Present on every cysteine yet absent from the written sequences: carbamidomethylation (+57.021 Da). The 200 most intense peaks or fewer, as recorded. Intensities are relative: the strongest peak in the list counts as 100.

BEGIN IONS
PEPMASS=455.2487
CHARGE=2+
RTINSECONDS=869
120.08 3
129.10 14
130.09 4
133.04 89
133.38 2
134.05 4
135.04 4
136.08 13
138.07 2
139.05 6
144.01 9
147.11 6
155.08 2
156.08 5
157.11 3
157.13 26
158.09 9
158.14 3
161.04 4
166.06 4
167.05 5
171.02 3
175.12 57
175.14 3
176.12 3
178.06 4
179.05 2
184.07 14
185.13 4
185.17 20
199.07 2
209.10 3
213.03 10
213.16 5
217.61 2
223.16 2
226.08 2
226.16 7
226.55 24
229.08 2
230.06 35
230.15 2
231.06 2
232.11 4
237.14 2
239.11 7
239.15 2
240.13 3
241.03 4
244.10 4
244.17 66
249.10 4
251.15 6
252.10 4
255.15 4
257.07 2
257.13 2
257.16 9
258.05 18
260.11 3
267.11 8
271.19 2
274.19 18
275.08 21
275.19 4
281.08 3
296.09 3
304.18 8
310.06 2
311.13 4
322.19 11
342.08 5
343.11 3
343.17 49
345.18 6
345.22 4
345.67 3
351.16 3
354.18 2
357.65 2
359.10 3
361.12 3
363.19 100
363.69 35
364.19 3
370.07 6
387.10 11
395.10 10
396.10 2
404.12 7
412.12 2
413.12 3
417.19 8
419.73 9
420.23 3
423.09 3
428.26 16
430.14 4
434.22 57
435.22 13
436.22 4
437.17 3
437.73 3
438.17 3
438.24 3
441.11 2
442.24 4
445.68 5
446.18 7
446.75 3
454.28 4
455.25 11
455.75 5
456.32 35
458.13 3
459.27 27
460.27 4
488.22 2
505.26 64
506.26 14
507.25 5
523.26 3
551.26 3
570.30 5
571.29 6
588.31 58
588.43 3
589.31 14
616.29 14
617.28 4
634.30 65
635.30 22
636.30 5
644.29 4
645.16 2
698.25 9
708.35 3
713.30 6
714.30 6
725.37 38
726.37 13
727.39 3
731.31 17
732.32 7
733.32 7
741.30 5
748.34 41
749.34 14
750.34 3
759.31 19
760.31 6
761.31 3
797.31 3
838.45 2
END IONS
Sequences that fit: {"ALHENGIR": "99%"}
Molecular formula: C38H64N14O12
Monoisotopic mass: 908.4828 Da
Backbone bonds with an ion: 6 of 7
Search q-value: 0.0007
Source protein: pullulanase (pulA, A0ABX5QSC7)
Location: 460-467
Protein's organism: Fervidobacterium changbaicum
Order taken from the database: G6-I7
Matched peaks: 175.12 y1 | 345.22 y3 | 459.27 y4 | 588.31 y5 | 725.37 y6 | 363.19 y6(2+) | 838.45 y7 | 419.73 y7(2+) | 185.13 b2 | 322.19 b3 | 157.11 y1-18 | 158.09 y1-17 | 442.24 y4-17 | 570.30 y5-18 | 571.29 y5-17 | 708.35 y6-17 | 354.18 y6-18(2+) | 304.18 b3-18 | 157.13 a2 | 455.25 prec(2+) | 158.14 a2 M+1 | 176.12 y1 M+1 | 363.69 y6(2+) M+1 | 364.19 y6(2+) M+2 | 420.23 y7(2+) M+1 | 455.75 prec(2+) M+1 | 460.27 y4 M+1 | 589.31 y5 M+1 | 726.37 y6 M+1

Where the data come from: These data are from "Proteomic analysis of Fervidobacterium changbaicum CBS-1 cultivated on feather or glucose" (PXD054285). The analysed material came from Fervidobacterium changbaicum. Conditions of this sample: strain: CBS-1; genome: CP026721. The digesting enzyme was trypsin. For these measurements the instrument was Orbitrap Exploris 480.